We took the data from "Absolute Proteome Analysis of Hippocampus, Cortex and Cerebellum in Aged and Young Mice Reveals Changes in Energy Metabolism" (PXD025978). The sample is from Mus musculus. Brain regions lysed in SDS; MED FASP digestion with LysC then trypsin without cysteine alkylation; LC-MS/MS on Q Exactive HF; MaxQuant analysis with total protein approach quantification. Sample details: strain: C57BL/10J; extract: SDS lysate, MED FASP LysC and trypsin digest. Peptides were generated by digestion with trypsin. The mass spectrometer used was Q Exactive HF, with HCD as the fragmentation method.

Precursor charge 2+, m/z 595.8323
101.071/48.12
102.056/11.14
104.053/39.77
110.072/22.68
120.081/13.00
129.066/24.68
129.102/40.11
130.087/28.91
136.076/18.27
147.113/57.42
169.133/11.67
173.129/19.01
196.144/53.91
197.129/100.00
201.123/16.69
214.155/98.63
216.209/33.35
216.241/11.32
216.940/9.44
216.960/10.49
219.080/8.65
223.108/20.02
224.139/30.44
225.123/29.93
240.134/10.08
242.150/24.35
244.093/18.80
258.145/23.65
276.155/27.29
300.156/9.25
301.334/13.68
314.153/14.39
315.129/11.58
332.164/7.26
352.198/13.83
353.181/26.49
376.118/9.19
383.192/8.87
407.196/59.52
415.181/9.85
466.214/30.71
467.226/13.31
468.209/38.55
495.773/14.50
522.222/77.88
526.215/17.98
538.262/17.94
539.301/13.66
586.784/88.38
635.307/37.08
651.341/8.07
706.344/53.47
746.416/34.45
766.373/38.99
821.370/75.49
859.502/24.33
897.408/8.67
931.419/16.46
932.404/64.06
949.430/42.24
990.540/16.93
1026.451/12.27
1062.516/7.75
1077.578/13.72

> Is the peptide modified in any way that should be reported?
None to report.

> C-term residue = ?
Lysine (K)

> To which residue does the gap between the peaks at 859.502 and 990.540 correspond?
Delta = 131.038; match: methionine (M) (residue mass 131.040).

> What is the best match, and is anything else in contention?
LSMLSIRENK [0.98]

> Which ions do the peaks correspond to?
m/z 102.056: E immonium
m/z 104.053: M immonium
m/z 129.102: y1-H2O+
m/z 130.087: y1-NH3+
m/z 147.113: y1+
m/z 173.129: a2+
m/z 201.123: b2+
m/z 314.153: b3-H2O+
m/z 332.164: b3+
m/z 495.773: y8++
m/z 746.416: y6+
m/z 859.502: y7+
m/z 990.540: y8+
m/z 1077.578: y9+
Probably co-isolated: QIQDAIDMEK (2+, m/z 595.79): b2+ 242.150, y2+ 276.155, y3+ 407.196, y4+ 522.222, y5+ 635.307, y6+ 706.344, y7+ 821.370, y8+ 949.430, y9+ 1062.516